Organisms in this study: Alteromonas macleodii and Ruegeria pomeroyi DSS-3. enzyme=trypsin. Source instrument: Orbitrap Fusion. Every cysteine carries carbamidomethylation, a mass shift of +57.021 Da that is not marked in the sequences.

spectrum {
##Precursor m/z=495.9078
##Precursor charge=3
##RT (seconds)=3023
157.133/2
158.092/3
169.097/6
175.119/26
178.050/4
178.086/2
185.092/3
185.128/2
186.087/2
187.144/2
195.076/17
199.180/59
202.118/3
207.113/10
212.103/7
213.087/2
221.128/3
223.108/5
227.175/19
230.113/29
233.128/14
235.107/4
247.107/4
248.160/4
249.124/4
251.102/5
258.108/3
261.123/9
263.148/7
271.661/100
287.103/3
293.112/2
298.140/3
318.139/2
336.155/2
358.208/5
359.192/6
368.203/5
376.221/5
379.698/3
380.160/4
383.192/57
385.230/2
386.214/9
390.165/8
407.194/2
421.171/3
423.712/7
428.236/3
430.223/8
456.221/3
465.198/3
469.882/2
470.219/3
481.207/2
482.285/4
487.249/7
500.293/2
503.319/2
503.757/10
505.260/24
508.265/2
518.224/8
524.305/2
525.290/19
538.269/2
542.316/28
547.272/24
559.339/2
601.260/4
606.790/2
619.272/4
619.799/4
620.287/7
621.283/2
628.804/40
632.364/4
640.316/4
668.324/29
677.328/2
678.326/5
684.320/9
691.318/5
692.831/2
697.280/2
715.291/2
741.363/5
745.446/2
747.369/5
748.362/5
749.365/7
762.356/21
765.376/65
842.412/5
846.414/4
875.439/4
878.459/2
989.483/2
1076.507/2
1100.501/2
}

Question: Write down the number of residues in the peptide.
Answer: The peptide has 12 residues.

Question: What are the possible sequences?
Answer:
1) TQYSFTTDPNRR 0.99

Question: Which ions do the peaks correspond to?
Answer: y_1 +R at 175.119 | y_4 +PNR at 542.316 | y_4++ at 271.661 | y_6++ +TD at 379.698 | y_7++ +T at 430.223 | y_8++ +F at 503.757 | y_9++ +S at 547.272 | y_10++ +Y at 628.804 | y_11++ +Q at 692.831 | b_2 +TQ at 230.113 | y_1-NH3 at 158.092 | y_3-NH3 at 428.236 | y_4-H2O at 524.305 | y_4-NH3 at 525.290 | y_4-NH3++ at 263.148 | y_5-NH3 at 640.316 | y_6-NH3 at 741.363 | y_7-NH3 at 842.412 | y_8-NH3 at 989.483 | y_9-NH3 at 1076.507 | y_9-H2O++ at 538.269 | y_10-H2O++ at 619.799 | y_10-NH3++ at 620.287 | y_11-NH3++ at 684.320 | b_2-H2O at 212.103 | b_2-NH3 at 213.087 | a_2 at 202.118 | internal-SFT at 336.155 | internal-PNR at 368.203 | internal-FTTD at 465.198
Likely also present: ILPYEQTK, 2+, precursor 496.28. Ions: b_2 at 227.175 | y_2 at 248.160 | y_3 at 376.221 | y_4 at 505.260 | y_5 at 668.324 | y_6 at 765.376 | y_7 at 878.459